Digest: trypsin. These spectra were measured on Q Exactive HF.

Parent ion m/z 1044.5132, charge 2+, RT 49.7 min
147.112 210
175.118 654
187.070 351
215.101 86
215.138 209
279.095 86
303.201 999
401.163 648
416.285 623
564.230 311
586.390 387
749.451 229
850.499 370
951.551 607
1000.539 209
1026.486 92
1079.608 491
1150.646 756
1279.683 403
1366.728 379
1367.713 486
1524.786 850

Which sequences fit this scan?
* ADVDYGTSEAQTTYGIIGVK (99%)

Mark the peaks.
147.112 → y1 +K
303.201 → y3 +GV
416.285 → y4 +I
586.390 → y6 +GI
749.451 → y7 +Y
850.499 → y8 +T
951.551 → y9 +T
1079.608 → y10 +Q
1150.646 → y11 +A
1279.683 → y12 +E
1366.728 → y13 +S
1524.786 → y15 +GT
187.070 → b2 +AD
401.163 → b4 +VD
564.230 → b5 +Y
215.101 → int(DV)
279.095 → int(DY)

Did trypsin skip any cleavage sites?
No, none.